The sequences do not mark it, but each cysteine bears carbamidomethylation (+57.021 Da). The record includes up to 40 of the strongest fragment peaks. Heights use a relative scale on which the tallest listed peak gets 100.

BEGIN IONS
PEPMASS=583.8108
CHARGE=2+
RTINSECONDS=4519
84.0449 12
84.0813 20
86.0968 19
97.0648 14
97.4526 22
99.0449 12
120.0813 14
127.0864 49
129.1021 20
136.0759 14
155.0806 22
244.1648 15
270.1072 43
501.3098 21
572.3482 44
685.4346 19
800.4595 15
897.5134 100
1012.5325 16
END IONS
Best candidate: GPDPDLAAIAAR (secure)
Molecular formula: C50H83N15O17 | Calculated monoisotopic mass: 1165.6091 Da | Mass error: -1.8 ppm | Share of listed intensity explained: 71% | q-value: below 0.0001 | Taxon: Chlamydomonas reinhardtii | Observed mass: 1165.607 Da
Matched peaks:
897.5134	y9
127.0864	a2
572.3482	y6
270.1072	b3
155.0806	b2
501.3098	y5
685.4346	y7
86.0968	Imm-L/I
1012.5325	y10
800.4595	y8

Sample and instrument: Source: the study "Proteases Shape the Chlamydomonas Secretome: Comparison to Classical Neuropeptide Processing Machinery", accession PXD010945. Organism: Chlamydomonas reinhardtii. Conditions of this sample: material: soluble secretome of mating gametes; extract: SDS-PAGE gel slice, tryptic digest. The digesting enzyme was trypsin. Analysis was carried out on Orbitrap Fusion.